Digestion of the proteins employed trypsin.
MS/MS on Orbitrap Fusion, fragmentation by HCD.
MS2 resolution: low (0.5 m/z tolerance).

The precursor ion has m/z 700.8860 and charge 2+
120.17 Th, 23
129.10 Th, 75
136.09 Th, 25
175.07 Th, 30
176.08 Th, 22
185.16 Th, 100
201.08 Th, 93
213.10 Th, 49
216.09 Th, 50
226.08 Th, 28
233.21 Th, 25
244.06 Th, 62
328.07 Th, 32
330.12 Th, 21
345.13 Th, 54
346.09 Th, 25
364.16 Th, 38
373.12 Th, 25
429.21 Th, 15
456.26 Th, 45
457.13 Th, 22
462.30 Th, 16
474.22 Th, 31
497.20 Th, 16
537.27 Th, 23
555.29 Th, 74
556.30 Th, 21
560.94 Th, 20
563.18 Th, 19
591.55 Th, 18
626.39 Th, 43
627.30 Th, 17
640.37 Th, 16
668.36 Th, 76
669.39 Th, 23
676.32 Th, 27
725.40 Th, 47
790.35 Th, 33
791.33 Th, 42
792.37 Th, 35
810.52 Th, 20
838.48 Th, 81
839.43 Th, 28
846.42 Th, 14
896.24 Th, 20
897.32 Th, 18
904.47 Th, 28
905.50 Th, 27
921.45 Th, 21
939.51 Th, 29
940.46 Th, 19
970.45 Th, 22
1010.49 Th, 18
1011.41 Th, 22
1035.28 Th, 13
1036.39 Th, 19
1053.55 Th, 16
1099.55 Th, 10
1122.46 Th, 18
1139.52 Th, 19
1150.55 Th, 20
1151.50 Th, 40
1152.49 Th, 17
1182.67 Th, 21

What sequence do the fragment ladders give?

At charge 2+, a precursor m/z of 700.8860 gives a neutral mass of 1399.757 Da.

Beginning at water plus a proton (19.018), read the y ions from the C-terminus:
y(n) 563.18: +544.16 = a gap, left open
y(n) 676.32: +113.14 = L/I
y(n) 846.42: +170.10 = a gap that could be A + V, or G + L/I
Last y -> MH+ (whole peptide): 554.34 = a gap, left open

Stepping through the b ions from the N-terminus, beginning from a proton (1.007):
b2 213.10: +212.09 = a gap that could be D + P, or L/I + V
b3 328.07: +114.97 = D
b4 456.26: +128.19 = K/Q
b5 555.29: +99.03 = V
b6 668.36: +113.07 = L/I
b7 725.40: +57.04 = G
b8 838.48: +113.08 = L/I
b9 939.51: +101.03 = T
b10 1053.55: +114.04 = N
b11 1182.67: +129.12 = E
What is left from the last b ion to MH+ less water: 200.08 = a gap that could be A + E, or C + P, or L/I + S, or T + V

Together the steps give <212.09>D(K/Q)VLGLTNE<200.08>, with each open stretch written as its mass. Leu and Ile weigh the same, so both are written L.

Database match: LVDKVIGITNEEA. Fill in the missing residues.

LV accounts for the 212.09 gap (calc. 212.152).
EA accounts for the 200.08 gap (calc. 200.080).
Its calculated mass is 1399.756 Da, and the precursor gives 1399.757.

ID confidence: 99%
Peak assignments:
* 185.16 = a2
* 201.08 = y2-H2O
* 213.10 = b2
* 328.07 = b3
* 330.12 = y3-H2O
* 456.26 = b4
* 537.27 = b5-H2O
* 555.29 = b5
* 556.30 = b5 isotope
* 563.18 = y5
* 640.37 = a6
* 668.36 = b6
* 669.39 = b6 isotope
* 676.32 = y6
* 725.40 = b7
* 810.52 = a8
* 838.48 = b8
* 839.43 = b8 isotope
* 846.42 = y8
* 921.45 = b9-H2O
* 939.51 = b9
* 940.46 = b9 isotope
* 1053.55 = b10
* 1182.67 = b11